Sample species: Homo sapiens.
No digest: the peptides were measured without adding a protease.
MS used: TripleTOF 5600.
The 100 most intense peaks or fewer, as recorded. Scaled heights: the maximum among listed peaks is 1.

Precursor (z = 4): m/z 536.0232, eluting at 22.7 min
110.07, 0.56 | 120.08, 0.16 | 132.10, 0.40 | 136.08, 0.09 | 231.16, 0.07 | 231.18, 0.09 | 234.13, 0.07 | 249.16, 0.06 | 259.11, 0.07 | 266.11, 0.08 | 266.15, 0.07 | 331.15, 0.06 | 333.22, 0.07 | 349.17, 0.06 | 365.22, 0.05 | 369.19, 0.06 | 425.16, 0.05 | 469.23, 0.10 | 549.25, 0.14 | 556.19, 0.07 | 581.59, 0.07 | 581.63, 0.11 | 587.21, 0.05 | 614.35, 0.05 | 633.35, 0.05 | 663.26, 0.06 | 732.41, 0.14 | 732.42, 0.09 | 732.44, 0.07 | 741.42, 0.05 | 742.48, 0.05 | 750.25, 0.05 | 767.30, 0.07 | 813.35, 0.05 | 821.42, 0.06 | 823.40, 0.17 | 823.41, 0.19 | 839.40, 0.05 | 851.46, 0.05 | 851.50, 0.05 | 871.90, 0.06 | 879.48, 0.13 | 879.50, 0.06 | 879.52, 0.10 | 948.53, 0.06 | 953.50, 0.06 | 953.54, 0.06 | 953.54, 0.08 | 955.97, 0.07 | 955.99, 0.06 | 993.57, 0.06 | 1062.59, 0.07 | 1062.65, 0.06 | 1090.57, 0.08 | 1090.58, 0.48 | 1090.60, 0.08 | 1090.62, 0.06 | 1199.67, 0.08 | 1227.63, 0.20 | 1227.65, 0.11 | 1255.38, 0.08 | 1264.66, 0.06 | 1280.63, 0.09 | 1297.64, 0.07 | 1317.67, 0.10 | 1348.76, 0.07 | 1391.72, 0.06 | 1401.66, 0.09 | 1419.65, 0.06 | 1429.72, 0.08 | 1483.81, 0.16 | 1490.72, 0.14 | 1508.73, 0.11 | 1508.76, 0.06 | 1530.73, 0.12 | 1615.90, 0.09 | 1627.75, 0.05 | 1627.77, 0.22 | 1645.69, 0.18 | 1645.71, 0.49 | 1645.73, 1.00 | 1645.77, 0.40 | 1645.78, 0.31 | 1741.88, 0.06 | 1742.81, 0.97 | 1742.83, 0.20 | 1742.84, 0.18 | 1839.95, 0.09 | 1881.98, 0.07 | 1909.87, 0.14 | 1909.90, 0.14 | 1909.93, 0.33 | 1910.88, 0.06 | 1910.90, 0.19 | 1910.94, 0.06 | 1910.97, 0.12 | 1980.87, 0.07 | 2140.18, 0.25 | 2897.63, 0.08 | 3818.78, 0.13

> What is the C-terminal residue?
Leucine or isoleucine, symbol L/I.

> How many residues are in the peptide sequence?
19 amino acid residues.

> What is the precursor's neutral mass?
2140.064 Da, obtained as 4 × (m/z − 1.00728).

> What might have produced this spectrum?
  HPDRIIFPNHACEDPPAVL, 0.99

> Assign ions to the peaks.
110.07 imm. H, 120.08 imm. F, 132.10 y1, 231.18 y2, 266.15 int PPA, 365.22 int PPAV, 549.25 b14+++, 581.59 b15+++, 732.41 b6, 823.40 b14++, 851.50 a7, 871.90 b15++, 879.48 b7, 955.97 b17++, 1062.59 a9, 1090.58 b9, 1227.63 b10, 1280.63 b11-H2O, 1401.66 b12, 1530.73 b13, 1627.75 b14-H2O, 1645.77 b14, 1742.81 b15, 1910.90 b17

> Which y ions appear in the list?
y1 and y2.

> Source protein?
Low-density lipoprotein receptor-related protein 10 (LRP10, Q7Z4F1), residues 17 to 35.

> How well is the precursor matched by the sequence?
Using the theoretical m/z of 536.0204, one obtains an error of +5.3 ppm.